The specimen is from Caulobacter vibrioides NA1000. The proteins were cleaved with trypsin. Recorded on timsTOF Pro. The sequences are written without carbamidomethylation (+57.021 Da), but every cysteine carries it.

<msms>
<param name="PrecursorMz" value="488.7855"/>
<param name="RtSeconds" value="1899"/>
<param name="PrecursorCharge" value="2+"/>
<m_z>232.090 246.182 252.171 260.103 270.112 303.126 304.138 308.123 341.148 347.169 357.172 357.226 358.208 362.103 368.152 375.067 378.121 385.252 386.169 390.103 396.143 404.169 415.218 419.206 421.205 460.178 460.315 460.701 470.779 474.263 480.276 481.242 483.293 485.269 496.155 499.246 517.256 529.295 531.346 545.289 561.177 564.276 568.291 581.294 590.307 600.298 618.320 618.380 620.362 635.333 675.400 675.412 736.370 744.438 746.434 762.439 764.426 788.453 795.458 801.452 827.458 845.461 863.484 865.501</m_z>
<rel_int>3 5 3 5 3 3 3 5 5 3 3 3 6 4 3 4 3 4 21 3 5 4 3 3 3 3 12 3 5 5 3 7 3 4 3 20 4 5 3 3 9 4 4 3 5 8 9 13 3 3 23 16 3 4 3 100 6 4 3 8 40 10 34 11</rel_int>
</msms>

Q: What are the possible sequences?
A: LTSGSATLVK [almost certain]

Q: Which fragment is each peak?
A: y2 (246.182), y4 (460.315), precursor-17^2 (480.276), b6-18 (499.246), b6 (517.256), y5 (531.346), b7-18 (600.298), b7 (618.320), y6 (618.380), y7 (675.400), y8-18 (744.438), y8 (762.439), y9-18 (845.461), y9 (863.484)

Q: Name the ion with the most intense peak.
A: At m/z 762.439 the ion is y8, which denotes the last 8 residues (SGSATLVK), charge 1+.